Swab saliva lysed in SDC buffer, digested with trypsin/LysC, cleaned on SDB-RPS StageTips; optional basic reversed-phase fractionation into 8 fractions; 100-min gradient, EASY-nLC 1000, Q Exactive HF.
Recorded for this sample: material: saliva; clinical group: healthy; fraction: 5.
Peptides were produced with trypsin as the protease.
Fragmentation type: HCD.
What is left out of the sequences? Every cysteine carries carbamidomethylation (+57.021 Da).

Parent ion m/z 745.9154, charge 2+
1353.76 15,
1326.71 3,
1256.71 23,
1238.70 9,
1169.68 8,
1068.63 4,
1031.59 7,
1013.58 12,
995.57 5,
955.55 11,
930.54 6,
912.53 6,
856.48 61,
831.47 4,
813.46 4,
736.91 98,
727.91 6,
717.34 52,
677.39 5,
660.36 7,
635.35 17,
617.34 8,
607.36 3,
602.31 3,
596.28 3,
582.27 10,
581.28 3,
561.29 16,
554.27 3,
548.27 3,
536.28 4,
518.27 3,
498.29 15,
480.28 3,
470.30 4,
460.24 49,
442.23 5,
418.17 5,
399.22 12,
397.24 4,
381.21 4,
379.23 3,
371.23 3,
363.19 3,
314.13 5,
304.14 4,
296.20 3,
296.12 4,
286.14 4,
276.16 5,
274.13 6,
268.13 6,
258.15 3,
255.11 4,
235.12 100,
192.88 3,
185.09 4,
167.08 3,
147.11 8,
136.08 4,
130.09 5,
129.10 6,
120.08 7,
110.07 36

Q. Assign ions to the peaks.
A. 235.12 -> b(2), 736.91 -> parent-H2O^2, 856.48 -> y(8), 460.24 -> y(4), 110.07 -> imm(H), 1256.71 -> y(12), 635.35 -> b(6), 561.29 -> y(5), 498.29 -> internal-PSTLV, 1353.76 -> y(13), 1013.58 -> b(10)-H2O, 399.22 -> internal-PSTL, 955.55 -> y(9), 1238.70 -> y(12)-H2O, 147.11 -> y(1), 1169.68 -> y(11), 617.34 -> b(6)-H2O, 660.36 -> y(6), 1031.59 -> b(10), 912.53 -> b(9)-H2O, 129.10 -> y(1)-H2O, 930.54 -> b(9), 268.13 -> internal-PST-H2O, 677.39 -> y(13)^2, 442.23 -> y(4)-H2O, 130.09 -> y(1)-NH3, 276.16 -> y(2), 314.13 -> internal-PSE, 397.24 -> internal-PVVT, 286.14 -> internal-PST, 1068.63 -> y(10), 304.14 -> b(3)-H2O, 536.28 -> b(5), 296.12 -> internal-PSE-H2O, 185.09 -> internal-PS, 831.47 -> b(8), 813.46 -> b(8)-H2O, 296.20 -> internal-VPV, 607.36 -> a(6), 518.27 -> b(5)-H2O, 258.15 -> y(2)-H2O, 363.19 -> y(3), 167.08 -> internal-PS-H2O, 1326.71 -> b(13)-H2O

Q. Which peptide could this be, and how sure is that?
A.
* HPSTLVPVVTPSEK, probability 99%

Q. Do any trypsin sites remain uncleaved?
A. There are none.